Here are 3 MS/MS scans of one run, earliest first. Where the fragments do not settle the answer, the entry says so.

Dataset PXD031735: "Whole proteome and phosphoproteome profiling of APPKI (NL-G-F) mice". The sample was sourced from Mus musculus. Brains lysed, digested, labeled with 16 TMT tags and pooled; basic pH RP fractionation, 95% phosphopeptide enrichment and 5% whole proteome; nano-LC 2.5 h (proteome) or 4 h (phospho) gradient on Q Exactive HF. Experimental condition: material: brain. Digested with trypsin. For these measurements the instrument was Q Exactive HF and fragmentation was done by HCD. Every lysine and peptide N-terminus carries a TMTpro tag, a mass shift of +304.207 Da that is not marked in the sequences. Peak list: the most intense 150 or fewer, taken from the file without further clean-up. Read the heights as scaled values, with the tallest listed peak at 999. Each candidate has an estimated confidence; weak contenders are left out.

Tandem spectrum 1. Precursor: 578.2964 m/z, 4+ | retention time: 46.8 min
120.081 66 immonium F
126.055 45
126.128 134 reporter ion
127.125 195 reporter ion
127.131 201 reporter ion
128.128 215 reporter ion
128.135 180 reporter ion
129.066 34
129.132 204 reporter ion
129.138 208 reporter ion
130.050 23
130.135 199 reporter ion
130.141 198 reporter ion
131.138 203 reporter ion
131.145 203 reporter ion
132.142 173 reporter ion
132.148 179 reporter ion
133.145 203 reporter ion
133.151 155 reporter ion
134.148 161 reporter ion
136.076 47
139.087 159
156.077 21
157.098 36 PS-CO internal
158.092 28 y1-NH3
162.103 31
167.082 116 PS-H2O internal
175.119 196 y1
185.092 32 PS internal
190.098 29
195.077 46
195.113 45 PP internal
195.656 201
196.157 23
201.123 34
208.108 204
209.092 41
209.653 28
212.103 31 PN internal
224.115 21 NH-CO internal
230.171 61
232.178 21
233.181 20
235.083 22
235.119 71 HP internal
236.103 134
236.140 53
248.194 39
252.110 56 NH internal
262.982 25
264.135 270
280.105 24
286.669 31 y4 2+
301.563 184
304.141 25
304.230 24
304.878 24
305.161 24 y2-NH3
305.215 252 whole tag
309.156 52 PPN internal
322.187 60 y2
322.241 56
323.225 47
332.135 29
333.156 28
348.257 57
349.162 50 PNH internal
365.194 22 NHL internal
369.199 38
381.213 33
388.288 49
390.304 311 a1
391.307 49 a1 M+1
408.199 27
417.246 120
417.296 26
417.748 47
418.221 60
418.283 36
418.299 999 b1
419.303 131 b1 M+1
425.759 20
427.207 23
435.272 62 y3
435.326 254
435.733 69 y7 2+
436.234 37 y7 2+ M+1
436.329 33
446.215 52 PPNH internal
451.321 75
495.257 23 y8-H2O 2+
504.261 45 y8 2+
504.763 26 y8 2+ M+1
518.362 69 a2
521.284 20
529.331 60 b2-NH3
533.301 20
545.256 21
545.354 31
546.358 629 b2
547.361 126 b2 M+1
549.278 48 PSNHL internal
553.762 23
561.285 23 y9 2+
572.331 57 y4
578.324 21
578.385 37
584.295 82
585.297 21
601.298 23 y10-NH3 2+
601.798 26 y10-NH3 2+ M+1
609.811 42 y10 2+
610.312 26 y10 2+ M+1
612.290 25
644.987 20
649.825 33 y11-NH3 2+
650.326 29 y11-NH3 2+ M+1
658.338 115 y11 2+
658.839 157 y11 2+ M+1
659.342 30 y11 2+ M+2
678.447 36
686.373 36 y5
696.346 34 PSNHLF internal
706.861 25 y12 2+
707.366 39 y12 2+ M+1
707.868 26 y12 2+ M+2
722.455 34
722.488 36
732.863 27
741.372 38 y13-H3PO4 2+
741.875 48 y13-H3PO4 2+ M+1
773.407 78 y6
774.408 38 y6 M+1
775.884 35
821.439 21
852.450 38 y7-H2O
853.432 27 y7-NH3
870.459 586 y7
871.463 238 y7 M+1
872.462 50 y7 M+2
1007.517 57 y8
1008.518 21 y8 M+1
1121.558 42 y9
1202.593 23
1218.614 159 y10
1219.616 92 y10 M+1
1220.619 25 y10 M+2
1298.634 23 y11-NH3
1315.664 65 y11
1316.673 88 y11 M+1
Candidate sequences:
- IQPSS[+79.9663]PPPNHPSNHLFR selected as M+1 (probable)
Mods: phosphorylation on S5 | Formula: C94[13C]7H155N28[15N]2O30P | Share of listed intensity explained: 73% | Cleavages seen: 14 of 16 | Protein's organism: Mus musculus

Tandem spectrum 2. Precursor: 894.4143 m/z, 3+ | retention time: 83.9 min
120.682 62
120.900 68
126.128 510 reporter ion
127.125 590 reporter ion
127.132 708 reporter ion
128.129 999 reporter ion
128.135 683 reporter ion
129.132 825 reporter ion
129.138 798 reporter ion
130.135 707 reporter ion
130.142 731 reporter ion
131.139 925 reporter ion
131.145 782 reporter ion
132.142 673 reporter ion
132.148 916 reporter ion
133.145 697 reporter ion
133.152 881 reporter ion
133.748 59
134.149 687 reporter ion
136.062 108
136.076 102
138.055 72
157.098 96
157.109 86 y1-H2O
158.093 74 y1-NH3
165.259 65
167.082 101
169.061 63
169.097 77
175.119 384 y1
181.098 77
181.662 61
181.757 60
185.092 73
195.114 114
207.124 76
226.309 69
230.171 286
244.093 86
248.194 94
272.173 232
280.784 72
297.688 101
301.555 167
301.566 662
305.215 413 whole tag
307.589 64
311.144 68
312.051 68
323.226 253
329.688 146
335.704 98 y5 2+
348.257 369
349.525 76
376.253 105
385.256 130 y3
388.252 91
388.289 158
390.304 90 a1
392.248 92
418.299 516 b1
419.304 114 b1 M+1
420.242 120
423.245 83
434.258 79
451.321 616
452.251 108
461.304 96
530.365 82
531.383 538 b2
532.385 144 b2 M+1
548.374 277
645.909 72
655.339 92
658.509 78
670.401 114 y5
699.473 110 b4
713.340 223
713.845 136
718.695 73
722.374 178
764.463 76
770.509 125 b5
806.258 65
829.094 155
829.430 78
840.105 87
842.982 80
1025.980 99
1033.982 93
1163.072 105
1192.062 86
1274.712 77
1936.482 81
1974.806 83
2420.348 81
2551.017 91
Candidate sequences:
- LLPAAS[+79.9663]S[+79.9663]DAESGTGSSDREPIR selected as M+1 (outside chance)
- LLPAAS[+79.9663]SDAESGTGSS[+79.9663]DREPIR selected as M+1 (outside chance)
- LLPAAS[+79.9663]SDAESGTGS[+79.9663]SDREPIR selected as M+1 (outside chance)
- LLPAAS[+79.9663]SDAES[+79.9663]GTGSSDREPIR selected as M+1 (outside chance)

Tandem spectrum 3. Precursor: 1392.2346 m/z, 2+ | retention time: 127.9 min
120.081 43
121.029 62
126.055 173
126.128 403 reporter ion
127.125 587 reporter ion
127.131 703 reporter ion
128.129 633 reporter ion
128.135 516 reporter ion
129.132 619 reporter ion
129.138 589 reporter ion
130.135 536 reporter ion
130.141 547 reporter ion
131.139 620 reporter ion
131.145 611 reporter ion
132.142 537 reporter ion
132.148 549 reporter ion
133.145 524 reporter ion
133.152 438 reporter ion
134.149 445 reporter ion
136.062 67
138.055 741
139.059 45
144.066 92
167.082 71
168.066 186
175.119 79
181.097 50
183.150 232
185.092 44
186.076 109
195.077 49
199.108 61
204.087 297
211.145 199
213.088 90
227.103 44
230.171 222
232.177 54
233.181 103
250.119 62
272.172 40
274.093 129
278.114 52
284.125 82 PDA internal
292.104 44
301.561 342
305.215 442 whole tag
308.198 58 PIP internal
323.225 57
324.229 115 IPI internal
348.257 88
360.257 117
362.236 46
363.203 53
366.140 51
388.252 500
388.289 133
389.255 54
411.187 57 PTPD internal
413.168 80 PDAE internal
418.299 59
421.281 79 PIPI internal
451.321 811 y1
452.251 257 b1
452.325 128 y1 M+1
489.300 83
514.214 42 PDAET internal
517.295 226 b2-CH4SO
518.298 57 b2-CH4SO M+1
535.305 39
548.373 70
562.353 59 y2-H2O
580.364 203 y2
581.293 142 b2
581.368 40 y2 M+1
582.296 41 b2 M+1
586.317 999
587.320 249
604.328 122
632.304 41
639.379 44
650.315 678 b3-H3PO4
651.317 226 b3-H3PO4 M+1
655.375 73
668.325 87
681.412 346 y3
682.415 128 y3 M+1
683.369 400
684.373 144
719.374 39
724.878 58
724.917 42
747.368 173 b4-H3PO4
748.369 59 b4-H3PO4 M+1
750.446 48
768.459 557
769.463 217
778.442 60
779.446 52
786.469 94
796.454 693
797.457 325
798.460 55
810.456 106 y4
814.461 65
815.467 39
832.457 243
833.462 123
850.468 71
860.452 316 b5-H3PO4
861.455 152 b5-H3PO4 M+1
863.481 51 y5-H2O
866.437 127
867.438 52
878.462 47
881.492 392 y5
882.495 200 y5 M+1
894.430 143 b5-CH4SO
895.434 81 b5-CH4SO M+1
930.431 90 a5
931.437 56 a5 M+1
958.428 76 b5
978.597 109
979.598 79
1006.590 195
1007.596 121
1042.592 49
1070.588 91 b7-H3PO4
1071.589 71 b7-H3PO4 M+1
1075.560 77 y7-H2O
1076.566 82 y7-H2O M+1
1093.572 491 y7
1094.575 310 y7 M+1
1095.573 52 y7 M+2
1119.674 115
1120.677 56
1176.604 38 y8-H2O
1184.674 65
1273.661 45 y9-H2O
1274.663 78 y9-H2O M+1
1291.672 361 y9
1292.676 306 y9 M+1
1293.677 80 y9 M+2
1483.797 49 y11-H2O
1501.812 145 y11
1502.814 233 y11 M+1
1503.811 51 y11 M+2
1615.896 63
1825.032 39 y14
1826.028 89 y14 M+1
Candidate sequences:
- M[+15.9949]ES[+79.9663]PIPILPLPTPDAETEK selected as M+1 (secure)
Mods: oxidation on M1 and phosphorylation on S3 | Formula: C109[13C]14H203N22[15N]4O41PS | Share of listed intensity explained: 61% | Cleavages seen: 11 of 18 | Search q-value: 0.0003